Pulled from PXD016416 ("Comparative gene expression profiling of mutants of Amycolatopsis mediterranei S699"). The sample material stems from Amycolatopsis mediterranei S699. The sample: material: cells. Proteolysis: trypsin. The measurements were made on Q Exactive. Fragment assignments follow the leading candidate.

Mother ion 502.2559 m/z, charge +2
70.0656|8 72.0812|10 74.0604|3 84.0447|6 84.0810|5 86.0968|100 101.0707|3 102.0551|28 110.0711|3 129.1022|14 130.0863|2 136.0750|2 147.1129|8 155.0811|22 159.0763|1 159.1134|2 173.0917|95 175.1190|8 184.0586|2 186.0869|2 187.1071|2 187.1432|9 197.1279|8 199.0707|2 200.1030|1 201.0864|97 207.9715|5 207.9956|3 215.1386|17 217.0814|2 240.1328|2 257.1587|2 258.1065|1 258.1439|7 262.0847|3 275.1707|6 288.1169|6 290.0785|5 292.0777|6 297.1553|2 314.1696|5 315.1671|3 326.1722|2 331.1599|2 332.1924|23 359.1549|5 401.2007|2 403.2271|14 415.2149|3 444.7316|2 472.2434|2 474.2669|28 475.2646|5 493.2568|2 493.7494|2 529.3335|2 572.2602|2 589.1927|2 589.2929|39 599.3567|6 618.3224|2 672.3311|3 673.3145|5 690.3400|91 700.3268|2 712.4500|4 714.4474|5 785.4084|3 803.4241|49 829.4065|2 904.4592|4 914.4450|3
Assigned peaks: 147.1129 -> y1 +K, 275.1707 -> y2 +Q, 332.1924 -> y3 +G, 403.2271 -> y4 +A, 474.2669 -> y5 +A, 589.2929 -> y6 +D, 690.3400 -> y7 +T, 803.4241 -> y8 +I, 201.0864 -> b2 +AE, 314.1696 -> b3 +I, 415.2149 -> b4 +T, 129.1022 -> y1-H2O, 130.0863 -> y1-NH3, 257.1587 -> y2-H2O, 258.1439 -> y2-NH3, 315.1671 -> y3-NH3, 572.2602 -> y6-NH3, 673.3145 -> y7-NH3, 785.4084 -> y8-H2O, 173.0917 -> a2, 186.0869 -> internal GQ, 187.1432 -> internal IT-CO, 197.1279 -> internal IT-H2O, 199.0707 -> internal TD-H2O, 200.1030 -> internal AAG, 215.1386 -> internal IT, 217.0814 -> internal TD, 258.1065 -> internal DAA, 288.1169 -> internal TDA, 359.1549 -> internal TDAA, 401.2007 -> internal ITDA, 74.0604 -> T immonium, 84.0447 -> E-H2O immonium, 84.0810 -> K-NH3 immonium, 86.0968 -> L/I immonium, 101.0707 -> Q immonium, 102.0551 -> E immonium
Interpretation: AEITDAAGQK (secure, 99%)
Mods: none
Error: -0.9 ppm
Matched intensity: 84%
Backbone bonds with an ion: 8 of 9
Taxon: Amycolatopsis mediterranei
Order not shown by the fragments: A1-E2